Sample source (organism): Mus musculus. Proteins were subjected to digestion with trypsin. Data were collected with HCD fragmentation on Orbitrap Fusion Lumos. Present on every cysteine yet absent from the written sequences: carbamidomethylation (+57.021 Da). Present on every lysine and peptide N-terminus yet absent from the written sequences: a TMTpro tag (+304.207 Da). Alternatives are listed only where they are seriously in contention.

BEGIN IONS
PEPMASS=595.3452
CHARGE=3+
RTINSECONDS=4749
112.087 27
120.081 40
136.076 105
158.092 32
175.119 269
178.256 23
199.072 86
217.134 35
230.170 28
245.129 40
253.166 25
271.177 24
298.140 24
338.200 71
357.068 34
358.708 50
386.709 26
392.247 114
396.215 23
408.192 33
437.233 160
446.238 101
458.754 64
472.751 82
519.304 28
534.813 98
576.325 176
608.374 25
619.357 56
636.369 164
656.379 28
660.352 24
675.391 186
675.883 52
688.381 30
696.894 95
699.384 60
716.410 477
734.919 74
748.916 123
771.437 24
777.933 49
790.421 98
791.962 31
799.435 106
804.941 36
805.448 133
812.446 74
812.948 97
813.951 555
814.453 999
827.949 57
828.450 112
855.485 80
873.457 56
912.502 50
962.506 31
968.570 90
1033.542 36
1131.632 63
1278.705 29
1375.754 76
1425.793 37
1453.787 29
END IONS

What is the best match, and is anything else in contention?
SPFYLRPPSFLR [near certain]

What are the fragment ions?
112.087 imm(R-NH3); 120.081 imm(F); 136.076 imm(Y); 158.092 y1-NH3+; 175.119 y1+; 217.134 int PF-CO; 245.129 int PF; 271.177 y2-NH3+; 358.708 y6++; 392.247 b1+; 408.192 int PFY; 534.813 b6++; 608.374 a3+; 619.357 y5+; 636.369 b3+; 688.381 y11-NH3++; 696.894 y11++; 699.384 y6-NH3+; 716.410 y6+; 748.916 b10++; 771.437 a4+; 799.435 b4+; 855.485 y7-NH3+; 968.570 y8-NH3+; 1131.632 y9-NH3+; 1278.705 y10-NH3+; 1375.754 y11-NH3+

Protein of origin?
Alpha-crystallin B chain (Cryab, P23927), residues 45 to 56.